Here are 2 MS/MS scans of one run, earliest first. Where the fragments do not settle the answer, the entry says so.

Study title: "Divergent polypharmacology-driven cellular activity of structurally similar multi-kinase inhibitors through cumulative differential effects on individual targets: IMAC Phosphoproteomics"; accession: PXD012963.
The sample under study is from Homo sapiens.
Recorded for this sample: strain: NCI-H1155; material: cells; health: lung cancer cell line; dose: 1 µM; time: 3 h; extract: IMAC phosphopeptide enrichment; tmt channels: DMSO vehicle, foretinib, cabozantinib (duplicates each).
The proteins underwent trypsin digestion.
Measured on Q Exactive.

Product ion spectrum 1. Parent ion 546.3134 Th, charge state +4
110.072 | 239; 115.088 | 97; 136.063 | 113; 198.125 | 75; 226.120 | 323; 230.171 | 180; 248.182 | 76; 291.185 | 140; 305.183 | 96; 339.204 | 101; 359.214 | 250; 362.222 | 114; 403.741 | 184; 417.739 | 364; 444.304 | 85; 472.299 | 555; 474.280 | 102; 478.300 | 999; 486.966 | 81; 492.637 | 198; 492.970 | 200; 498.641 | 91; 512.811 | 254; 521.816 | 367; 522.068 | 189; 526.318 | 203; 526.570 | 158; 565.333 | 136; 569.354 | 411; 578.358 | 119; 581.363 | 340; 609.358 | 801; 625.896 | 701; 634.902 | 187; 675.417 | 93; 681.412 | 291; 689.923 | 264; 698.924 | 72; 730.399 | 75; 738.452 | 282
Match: (+229.16)-ELHPQLLS(+79.97)PTK(+229.16)AGPR [0.95]
Molecular formula: C89[13C]8H163N24[15N]2O28P
Intensity explained: 75%
Assigned peaks: Imm-H = 110.072 | internal-PQ-CO = 198.125 | internal-PQ = 226.120 | cleaved tag = 230.171 | b3^2+ = 305.183 | internal-PQL = 339.204 | b1 = 359.214 | b5^2+ = 417.739 | a2 = 444.304 | b2 = 472.299 | b6^2+ = 474.280 | y7^2+ = 478.300 | y8-H3PO4^2+ = 512.811 | parent-H3PO4^4+ = 521.816 | parent-H3PO4^4+ M+1 = 522.068 | b8-H3PO4^2+ = 565.333 | y9-H3PO4^2+ = 569.354 | a3 = 581.363 | b3 = 609.358 | y10-H3PO4^2+ = 625.896 | y11-H3PO4^2+ = 689.923 | y11-NH3^2+ = 730.399 | y12-H3PO4^2+ = 738.452

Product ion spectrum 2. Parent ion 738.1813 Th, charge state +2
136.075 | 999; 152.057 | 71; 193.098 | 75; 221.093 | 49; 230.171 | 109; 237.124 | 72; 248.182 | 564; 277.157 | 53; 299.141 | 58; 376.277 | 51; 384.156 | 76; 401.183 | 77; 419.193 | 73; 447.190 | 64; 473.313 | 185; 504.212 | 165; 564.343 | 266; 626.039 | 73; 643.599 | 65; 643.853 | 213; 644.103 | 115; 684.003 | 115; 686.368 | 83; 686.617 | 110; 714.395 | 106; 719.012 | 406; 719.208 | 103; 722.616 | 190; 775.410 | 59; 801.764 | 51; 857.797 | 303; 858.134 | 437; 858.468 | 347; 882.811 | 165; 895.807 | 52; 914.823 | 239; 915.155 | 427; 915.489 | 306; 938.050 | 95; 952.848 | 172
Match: no confident match